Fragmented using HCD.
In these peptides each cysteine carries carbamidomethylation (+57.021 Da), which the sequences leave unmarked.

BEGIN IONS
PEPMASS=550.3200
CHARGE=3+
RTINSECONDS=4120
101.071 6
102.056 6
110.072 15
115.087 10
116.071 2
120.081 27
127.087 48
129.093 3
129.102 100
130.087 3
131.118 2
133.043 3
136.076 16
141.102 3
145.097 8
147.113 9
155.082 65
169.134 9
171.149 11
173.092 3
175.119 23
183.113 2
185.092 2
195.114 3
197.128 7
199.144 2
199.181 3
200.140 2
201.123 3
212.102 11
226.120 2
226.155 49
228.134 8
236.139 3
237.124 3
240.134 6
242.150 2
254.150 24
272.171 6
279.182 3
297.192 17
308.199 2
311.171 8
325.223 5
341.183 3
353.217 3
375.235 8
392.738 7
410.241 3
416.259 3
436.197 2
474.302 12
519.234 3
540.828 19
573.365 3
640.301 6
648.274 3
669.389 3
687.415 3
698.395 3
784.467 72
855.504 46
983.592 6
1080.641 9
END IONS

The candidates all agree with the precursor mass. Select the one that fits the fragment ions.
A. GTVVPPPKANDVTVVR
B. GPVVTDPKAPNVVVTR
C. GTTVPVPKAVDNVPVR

Chosen: B (GPVVTDPKAPNVVVTR).

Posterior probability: 0.99
Peak annotations:
784.47	y7+
155.08	b2+
226.16	a3+
127.09	a2+
855.50	y8+
254.15	b3+
175.12	y1+
540.83	y10++
297.19	int(PKA)
474.30	y4+
212.10	int(PN)
171.15	int(VV-CO)
1080.64	y10+
169.13	int(PV-CO)
375.24	y3+
311.17	int(PNV)
392.74	y7++
197.13	int(PV)
983.59	y9+
325.22	a4+
201.12	int(VT)
410.24	int(PNVV)
353.22	b4+
687.42	y6+
341.18	int(DPK)
698.40	y13++
573.37	y5+
236.14	b3-H2O+
199.14	int(VV)
200.14	int(KA)
183.11	int(VT-H2O)